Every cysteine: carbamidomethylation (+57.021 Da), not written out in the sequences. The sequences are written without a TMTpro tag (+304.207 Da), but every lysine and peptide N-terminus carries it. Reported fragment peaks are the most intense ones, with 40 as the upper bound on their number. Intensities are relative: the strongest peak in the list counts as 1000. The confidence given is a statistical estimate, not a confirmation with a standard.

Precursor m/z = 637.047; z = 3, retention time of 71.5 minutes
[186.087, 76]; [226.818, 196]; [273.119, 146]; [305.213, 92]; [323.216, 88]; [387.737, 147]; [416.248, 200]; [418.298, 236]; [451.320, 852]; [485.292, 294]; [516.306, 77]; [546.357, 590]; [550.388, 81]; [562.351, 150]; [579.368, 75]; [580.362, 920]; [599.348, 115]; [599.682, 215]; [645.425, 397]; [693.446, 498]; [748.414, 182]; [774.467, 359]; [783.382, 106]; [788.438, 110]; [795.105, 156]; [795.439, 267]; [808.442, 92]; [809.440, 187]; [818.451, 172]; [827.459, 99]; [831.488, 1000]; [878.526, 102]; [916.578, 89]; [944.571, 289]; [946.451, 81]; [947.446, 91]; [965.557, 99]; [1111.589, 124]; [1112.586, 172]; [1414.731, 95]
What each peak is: int GQ at 186.087; int SGQ at 273.119; intact tag at 305.213; b1 at 418.298; y1 at 451.320; b2 at 546.357; y2-H2O at 562.351; y2 at 580.362; b3 at 645.425; y3 at 693.446; b4 at 774.467; b5 at 831.488; y5 at 878.526; a6 at 916.578; b6 at 944.571; y6 at 965.557
Best hit: LQVEGLSGQLEK, probability 0.99
Share of listed intensity explained: 63% | Bonds covered: 10 of 11 | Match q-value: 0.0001 | Residues the ladder does not order: G8-Q9

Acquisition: The peptides come from proteins digested with trypsin. The spectra were recorded on Orbitrap Fusion Lumos.